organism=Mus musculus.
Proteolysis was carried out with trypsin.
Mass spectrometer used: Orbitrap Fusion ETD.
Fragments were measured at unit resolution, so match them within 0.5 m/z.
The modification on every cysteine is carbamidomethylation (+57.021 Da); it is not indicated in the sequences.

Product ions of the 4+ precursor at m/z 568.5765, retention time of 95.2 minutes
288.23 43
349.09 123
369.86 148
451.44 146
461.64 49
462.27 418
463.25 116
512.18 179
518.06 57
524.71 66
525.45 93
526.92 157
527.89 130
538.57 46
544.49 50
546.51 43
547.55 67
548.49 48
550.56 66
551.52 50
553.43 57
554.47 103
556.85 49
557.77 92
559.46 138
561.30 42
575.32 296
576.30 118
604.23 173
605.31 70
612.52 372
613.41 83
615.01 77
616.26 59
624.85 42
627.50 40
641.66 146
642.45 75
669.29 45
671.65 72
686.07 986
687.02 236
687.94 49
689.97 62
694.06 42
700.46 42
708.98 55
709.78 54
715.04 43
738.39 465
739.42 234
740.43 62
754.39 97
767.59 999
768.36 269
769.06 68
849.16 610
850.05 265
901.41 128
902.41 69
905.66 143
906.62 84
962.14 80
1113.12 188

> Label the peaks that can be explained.
b13^2 767.59, b12^2 686.07, b14^2 849.16, y6 738.39, y4 462.27, b11^2 612.52, y5 575.32, y6 isotope 739.42, b13^3 512.18, y7^2 451.44, b15^2 905.66, y7 901.41, y3 349.09, y5 isotope 576.30, y4 isotope 463.25, b7 754.39, b16^2 962.14, y7 isotope 902.41, y8^2 524.71, y5^2 288.23

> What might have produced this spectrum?
#1 GQVLKDLKELVFYYLIMAK (confidence 0.99)

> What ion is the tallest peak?
That's b13^2 at m/z 767.59, in other words the first 13 residues (GQVLKDLKELVFY), charge 2+.